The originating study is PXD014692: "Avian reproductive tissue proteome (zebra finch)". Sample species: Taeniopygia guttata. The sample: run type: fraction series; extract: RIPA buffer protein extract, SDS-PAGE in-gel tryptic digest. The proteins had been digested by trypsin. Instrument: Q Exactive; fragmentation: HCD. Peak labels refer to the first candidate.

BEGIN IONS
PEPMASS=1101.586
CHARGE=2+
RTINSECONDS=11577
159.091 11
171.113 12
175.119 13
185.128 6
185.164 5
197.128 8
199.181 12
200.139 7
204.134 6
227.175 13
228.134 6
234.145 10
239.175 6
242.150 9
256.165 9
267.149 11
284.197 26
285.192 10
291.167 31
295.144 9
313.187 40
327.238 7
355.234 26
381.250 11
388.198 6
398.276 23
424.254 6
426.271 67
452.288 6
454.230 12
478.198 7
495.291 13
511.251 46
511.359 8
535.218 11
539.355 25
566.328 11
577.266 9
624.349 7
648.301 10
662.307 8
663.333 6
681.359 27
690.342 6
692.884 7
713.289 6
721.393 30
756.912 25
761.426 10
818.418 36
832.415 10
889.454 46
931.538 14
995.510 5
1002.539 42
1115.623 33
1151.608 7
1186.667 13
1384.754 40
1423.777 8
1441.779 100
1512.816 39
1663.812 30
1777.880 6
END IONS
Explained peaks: 234.15 -> y2 +SK; 291.17 -> y3 +G; 454.23 -> y4 +Y; 511.25 -> y5 +G; 681.36 -> y7 +GI; 889.45 -> y9 +AH; 1002.54 -> y10 +L; 1115.62 -> y11 +L; 1186.67 -> y12 +A; 692.88 -> y14++ +PT; 1441.78 -> y15 +G; 721.39 -> y15++; 1512.82 -> y16 +A; 756.91 -> y16++; 1663.81 -> y17 +C(triox); 832.42 -> y17++; 171.11 -> b2 +GL; 284.20 -> b3 +I; 355.23 -> b4 +A; 426.27 -> b5 +A; 539.36 -> b6 +I; 1384.75 -> b15; 1423.78 -> y15-H2O; 327.24 -> a4; 398.28 -> a5; 511.36 -> a6; 185.13 -> IA internal; 199.18 -> LI-CO internal; 227.18 -> LI internal; 228.13 -> GIG internal; 256.17 -> IAA internal
Assignment: GLIAAIC(triox)AGPTALLAHGIGYGSK (probable)
PTMs: trioxidation on C7 | Formula: C97H160N26O30S | Calculated mass: 2201.1514 Da | Bond coverage: 18 of 22 | Protein: protein deglycase (PARK7, H0YWD3) | Precursor neutral mass: 2201.157 Da | Stretches of unproven order: G1-L2, P10-T11, G17-I18, S22-K23